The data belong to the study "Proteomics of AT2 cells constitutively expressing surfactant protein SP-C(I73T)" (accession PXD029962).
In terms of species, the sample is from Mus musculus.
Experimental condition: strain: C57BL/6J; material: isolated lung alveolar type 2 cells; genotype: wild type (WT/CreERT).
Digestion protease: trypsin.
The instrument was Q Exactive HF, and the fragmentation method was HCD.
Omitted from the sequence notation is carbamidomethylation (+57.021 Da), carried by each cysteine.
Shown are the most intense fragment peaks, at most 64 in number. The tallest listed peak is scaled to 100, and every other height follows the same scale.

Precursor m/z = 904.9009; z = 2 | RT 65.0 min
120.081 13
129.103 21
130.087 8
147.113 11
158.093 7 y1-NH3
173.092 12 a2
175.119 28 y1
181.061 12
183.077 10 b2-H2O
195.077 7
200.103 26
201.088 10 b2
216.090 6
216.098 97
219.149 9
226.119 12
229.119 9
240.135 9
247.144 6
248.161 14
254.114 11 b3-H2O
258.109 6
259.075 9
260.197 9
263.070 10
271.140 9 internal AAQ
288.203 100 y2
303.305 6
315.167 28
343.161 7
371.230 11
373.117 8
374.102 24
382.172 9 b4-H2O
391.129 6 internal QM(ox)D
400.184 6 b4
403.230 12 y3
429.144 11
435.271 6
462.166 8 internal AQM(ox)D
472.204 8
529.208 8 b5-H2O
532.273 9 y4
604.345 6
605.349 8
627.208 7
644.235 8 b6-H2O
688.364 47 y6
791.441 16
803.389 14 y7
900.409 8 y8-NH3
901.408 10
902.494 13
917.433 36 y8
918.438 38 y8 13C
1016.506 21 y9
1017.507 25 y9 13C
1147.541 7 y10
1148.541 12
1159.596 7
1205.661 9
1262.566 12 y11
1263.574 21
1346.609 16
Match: EAAQM(ox)DMVNDGVEDLR - 0.99
Modifications: oxidation on M5
Precursor mass error: +8.6 ppm
Share of listed intensity explained: 47%
Cleavages seen: 12 of 15
Source protein: Glutathione S-transferase P 1 (Gstp1, P19157)
Location: 86-101
Protein's organism: Mus musculus
Order not fixed by the main ion series: E1-A2, A3-Q4, G11-V12